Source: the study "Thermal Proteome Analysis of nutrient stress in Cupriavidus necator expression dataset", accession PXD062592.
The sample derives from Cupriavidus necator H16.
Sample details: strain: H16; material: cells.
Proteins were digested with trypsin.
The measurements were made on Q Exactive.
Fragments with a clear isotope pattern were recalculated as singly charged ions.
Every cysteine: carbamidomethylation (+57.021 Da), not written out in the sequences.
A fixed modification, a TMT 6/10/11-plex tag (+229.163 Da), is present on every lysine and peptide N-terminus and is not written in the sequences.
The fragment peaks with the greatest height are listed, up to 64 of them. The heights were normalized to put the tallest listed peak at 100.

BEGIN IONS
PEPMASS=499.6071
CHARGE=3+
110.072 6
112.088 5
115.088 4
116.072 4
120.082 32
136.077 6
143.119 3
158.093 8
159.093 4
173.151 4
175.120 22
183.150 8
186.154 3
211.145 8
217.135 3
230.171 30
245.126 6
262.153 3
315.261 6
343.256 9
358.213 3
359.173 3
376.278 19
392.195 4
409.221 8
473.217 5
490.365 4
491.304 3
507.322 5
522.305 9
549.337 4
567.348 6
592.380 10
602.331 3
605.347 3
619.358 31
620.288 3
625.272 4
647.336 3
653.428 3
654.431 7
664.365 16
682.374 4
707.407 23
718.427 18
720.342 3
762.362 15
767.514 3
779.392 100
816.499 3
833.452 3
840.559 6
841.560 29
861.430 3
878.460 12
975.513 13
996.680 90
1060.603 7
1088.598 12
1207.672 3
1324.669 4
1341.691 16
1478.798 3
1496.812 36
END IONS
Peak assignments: 175.120 -> y1 +R; 262.153 -> y2 +S; 409.221 -> y3 +F; 522.305 -> y4 +L; 619.358 -> y5 +P; 718.427 -> y6 +V; 833.452 -> y7 +D; 549.337 -> b2 +YR; 664.365 -> b3 +D; 779.392 -> b4 +D; 878.460 -> b5 +V; 975.513 -> b6 +P; 1088.598 -> b7 +L; 158.093 -> y1-NH3; 245.126 -> y2-NH3; 392.195 -> y3-NH3; 602.331 -> y5-NH3; 647.336 -> b3-NH3; 762.362 -> b4-NH3; 861.430 -> b5-NH3; 1060.603 -> a7; 1496.812 -> precursor; 183.150 -> internal PL-CO; 211.145 -> internal PL; 358.213 -> internal PLF; 112.088 -> imm. R-NH3; 120.082 -> imm. F; 136.077 -> imm. Y; 230.171 -> cleaved tag
Assignment: YRDDVPLFSR (confidence 99%)
Modified residues: only the fixed ones
Chemical formula: C65[13C]4H106N17[15N]O19
Calculated mass: 1495.7986 Da
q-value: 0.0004
From protein: Ribonuclease E (cafA2, Q0K8K8)
Protein positions: 257-266
Organism: Cupriavidus necator